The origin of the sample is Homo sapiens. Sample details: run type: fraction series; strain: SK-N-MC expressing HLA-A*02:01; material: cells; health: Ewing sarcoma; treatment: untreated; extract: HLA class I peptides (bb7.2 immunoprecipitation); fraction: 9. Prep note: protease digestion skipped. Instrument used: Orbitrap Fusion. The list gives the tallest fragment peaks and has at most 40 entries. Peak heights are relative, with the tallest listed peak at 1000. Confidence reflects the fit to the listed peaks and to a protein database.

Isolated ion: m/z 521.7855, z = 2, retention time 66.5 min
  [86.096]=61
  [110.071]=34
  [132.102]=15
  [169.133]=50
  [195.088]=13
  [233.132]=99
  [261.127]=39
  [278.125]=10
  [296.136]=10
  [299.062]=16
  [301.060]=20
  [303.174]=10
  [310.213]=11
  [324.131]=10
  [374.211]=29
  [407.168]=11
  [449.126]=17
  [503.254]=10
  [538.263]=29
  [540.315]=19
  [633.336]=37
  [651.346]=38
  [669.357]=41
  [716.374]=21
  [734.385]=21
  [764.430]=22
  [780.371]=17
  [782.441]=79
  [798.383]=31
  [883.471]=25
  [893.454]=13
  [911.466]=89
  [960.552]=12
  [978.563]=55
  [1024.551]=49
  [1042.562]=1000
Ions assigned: 132.102 [y1 +L]; 540.315 [y5]; 669.357 [y6 +E]; 782.441 [y7 +L]; 261.127 [b2 +M(ox)L]; 374.211 [b3 +L]; 503.254 [b4 +E]; 798.383 [b7 +GHT]; 911.466 [b8 +L]; 651.346 [y6-H2O]; 764.430 [y7-H2O]; 310.213 [b3-CH4SO]; 633.336 [b6-CH4SO]; 734.385 [b7-CH4SO]; 780.371 [b7-H2O]; 893.454 [b8-H2O]; 233.132 [a2]; 883.471 [a8]; 1042.562 [p]; 278.125 [internal-GHT-H2O]; 296.136 [internal-GHT]; 324.131 [internal-EGH]; 86.096 [Imm-L/I]; 110.071 [Imm-H]
ID: M(ox)LLEGHTLL
Estimated probability: 99%
Formula: C46H79N11O14S
Theoretical neutral mass: 1041.5529 Da
Mass error: +3.4 ppm
Intensity explained: 85%
From protein: Spatacsin (SPG11, Q96JI7)
Residues: 1075-1083
Species: Homo sapiens
Precursor neutral mass: 1041.556 Da